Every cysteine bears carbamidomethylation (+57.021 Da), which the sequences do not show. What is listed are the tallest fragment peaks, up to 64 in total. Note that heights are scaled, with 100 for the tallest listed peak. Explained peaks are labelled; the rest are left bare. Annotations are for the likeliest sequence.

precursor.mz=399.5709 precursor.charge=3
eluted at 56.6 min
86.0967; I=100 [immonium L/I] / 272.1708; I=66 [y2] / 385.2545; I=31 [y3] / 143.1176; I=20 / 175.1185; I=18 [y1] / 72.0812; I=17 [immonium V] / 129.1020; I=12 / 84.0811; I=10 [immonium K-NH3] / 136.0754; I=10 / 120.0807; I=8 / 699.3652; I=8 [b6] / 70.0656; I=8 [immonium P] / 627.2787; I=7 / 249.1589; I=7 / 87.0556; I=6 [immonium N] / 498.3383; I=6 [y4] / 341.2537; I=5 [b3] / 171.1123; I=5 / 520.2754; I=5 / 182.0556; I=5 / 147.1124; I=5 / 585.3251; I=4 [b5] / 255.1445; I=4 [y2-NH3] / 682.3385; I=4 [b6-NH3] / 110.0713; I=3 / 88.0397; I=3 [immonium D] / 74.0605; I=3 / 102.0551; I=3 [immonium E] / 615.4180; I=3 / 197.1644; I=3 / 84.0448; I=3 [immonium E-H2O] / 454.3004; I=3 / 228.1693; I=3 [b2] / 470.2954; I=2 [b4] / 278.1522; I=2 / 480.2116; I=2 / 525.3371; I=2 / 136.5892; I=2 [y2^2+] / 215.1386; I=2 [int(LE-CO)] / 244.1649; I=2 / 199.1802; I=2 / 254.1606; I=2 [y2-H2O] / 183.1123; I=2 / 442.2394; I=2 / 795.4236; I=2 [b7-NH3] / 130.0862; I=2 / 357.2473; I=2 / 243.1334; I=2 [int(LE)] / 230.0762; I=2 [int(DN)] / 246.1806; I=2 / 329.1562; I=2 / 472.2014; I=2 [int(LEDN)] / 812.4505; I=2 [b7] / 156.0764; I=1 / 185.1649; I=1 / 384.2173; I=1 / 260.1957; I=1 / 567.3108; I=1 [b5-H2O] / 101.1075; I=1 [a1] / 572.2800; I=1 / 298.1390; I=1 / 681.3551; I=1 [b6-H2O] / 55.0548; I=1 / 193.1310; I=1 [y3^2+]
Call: KVLEDNLLPR - 99%
Mods: none
Molecular formula: C53H93N15O16
Bonds covered: 8 of 9
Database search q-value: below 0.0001
Source protein: dihydroxy-acid dehydratase (CNAG_05497, J9VWV5)
Protein positions: 274-283
Neutral mass: 1195.691 Da
Residues whose order the peaks leave open: K1-V2

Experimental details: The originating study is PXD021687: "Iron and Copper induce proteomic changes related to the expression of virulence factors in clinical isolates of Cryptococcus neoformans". Derived from Cryptococcus neoformans VNI. Conditions of this sample: strain: clinical isolate 2807 (VNI); material: cytoplasmic protein extract of yeast cells; medium: minimal medium. The sample was digested using trypsin. MS instrument: Q Exactive HF.